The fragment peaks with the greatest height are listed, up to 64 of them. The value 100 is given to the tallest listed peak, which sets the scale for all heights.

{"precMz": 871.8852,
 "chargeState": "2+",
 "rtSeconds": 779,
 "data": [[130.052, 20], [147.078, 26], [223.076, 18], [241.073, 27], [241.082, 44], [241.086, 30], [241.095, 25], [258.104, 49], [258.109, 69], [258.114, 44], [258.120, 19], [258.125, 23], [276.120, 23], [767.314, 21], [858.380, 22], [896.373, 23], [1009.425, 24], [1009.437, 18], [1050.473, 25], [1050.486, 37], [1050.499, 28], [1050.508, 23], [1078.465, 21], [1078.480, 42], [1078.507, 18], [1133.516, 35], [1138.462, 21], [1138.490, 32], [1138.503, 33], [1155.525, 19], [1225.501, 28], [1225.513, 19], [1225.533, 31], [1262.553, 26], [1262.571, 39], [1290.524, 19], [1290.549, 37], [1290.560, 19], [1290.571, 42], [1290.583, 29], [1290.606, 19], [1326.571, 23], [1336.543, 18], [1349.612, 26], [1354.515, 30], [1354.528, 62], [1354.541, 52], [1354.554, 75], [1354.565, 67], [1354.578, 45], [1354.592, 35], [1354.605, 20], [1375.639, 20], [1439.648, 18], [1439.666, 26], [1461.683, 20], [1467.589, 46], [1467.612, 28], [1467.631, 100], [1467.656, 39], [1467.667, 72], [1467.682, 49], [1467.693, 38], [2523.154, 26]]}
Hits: {"DTLEENRGYM(+15.99)EIEQ": "99%"}
Bonds covered: 7 of 13; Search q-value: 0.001; Protein's organism: Homo sapiens; Neutral mass: 1741.756 Da; Residues the ladder does not order: D1-E5, N6-R7, G8-Y9
Annotation:
ion	m/z
b12	1467.631
b11	1354.554
y2-H2O	258.109
b9	1078.480
a9	1050.486
y9-NH3	1138.490
y1	147.078
y2	276.120
b7	858.380
y1-NH3	130.052
b11-CH4SO	1290.560
b10	1225.513
y9	1155.525
b11-H2O	1336.543
a12	1439.648

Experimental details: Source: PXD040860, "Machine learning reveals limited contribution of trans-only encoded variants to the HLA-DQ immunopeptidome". Species sampled: Homo sapiens. Conditions of this sample: run type: fraction series; strain: IHW09084; material: HLA-homozygous B lymphoblastoid cells; medium: RPMI with 15% fetal bovine serum and sodium pyruvate; extract: HLA-DQ-bound peptides (SPVL3 antibody affinity eluate); fraction: RP-HPLC fraction 20. The samples were not digested with a protease. Run on TripleTOF 5600.